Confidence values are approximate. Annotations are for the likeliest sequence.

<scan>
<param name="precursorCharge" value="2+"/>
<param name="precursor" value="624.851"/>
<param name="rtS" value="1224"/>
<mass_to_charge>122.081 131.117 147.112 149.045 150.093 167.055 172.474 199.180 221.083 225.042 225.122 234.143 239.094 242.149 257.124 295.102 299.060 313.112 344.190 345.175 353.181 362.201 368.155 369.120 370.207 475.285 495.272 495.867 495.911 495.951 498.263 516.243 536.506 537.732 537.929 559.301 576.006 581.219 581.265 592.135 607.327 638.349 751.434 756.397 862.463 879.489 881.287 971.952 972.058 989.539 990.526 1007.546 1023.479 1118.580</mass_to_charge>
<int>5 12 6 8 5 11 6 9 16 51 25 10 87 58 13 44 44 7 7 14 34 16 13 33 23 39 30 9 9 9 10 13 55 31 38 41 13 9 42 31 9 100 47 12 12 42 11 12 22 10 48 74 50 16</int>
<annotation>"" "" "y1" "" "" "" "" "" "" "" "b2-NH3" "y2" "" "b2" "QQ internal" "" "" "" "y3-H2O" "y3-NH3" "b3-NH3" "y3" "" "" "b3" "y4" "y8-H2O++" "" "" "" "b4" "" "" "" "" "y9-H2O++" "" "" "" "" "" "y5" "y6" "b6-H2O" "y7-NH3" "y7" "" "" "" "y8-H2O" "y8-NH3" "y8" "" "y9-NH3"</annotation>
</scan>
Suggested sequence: IQQQIYLQSK
Probability correct: 0.99
Mods: none
Backbone bonds with an ion: 8 of 9
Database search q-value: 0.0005
Protein: DNA topoisomerase (SS50377_10197, V6M7K9)
Measured neutral mass: 1247.687 Da

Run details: The sample under study is from Spironucleus salmonicida. Sample conditions: extract: native anti-HA co-immunoprecipitation eluate. Protease: trypsin. MS used: Orbitrap Fusion Lumos.